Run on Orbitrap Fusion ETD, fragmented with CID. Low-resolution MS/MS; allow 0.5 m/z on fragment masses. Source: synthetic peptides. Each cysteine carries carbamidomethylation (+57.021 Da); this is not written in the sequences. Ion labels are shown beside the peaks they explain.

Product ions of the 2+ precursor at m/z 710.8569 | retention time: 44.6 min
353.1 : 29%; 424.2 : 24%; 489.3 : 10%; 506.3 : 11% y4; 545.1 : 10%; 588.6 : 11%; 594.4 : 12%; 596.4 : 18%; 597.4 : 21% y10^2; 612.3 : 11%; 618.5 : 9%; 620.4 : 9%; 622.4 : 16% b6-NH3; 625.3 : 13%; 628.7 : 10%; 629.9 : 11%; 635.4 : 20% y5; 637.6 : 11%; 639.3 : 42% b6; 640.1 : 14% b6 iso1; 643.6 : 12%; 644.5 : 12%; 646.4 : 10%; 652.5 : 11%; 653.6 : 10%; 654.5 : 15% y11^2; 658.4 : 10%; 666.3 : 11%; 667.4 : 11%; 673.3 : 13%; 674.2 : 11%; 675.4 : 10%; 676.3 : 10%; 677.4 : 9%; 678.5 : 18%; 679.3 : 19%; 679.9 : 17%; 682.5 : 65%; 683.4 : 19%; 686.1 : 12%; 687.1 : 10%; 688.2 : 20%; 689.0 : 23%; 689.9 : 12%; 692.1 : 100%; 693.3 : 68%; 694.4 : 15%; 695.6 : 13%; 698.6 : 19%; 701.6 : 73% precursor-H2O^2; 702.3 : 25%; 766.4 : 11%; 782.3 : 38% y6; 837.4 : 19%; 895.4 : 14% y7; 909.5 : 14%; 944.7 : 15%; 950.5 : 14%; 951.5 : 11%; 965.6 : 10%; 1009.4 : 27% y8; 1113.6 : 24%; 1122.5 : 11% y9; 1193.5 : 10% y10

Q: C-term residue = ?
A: R, that is, arginine.

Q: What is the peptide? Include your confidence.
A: LNALNIFEEDSR
Estimated probability: 99%

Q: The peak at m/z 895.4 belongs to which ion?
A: The peak at m/z 895.4 is y7: the last 7 residues (IFEEDSR), charge 1+.